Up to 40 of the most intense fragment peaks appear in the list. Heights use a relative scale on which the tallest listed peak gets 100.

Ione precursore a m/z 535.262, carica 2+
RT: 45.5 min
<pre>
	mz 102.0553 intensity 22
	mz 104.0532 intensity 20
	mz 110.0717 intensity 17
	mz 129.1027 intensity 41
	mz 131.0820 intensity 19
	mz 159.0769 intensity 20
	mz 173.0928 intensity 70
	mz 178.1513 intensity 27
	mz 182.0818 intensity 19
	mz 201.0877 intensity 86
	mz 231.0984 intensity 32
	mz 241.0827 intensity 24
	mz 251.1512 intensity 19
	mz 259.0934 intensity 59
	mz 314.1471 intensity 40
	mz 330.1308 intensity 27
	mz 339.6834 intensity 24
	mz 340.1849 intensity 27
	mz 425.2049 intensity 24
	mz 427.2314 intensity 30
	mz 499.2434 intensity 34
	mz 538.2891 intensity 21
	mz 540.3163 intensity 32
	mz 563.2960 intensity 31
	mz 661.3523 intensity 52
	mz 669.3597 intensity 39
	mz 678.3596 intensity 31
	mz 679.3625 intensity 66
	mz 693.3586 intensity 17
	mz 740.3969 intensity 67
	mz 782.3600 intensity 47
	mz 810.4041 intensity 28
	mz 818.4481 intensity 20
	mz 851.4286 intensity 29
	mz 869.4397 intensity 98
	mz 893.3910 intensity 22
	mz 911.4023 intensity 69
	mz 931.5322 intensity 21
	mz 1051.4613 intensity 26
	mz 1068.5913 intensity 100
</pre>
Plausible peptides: {"AEEAEILHSA": "99%"}
PTMs: none; Chemical formula: C45H72N12O18; Bond coverage: 6 of 9; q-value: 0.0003; Protein: Torsin-1A-interacting protein 2 (TOR1AIP2, Q8NFQ8); Precursor neutral mass: 1068.509 Da
Assigned peaks: y8 = 869.4397, b2 = 201.0877, a2 = 173.0928, y7 = 740.3969, y3 = 314.1471, y6 = 669.3597, y5 = 540.3163, y4 = 427.2314, y8-18 = 851.4286, b3 = 330.1308, imm. E = 102.0553, y2-18 = 159.0769, imm. H = 110.0717

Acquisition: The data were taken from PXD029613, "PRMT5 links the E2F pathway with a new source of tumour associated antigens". Biological source: Homo sapiens. HLA class I complexes immunoprecipitated with W6/32 antibody, eluted with acetic acid, peptides separated on ProSwift RP-1S into two pooled fractions (even/odd), label-free, Orbitrap Fusion Lumos. Prep note: protease digestion skipped. Data acquired on Orbitrap Fusion Lumos.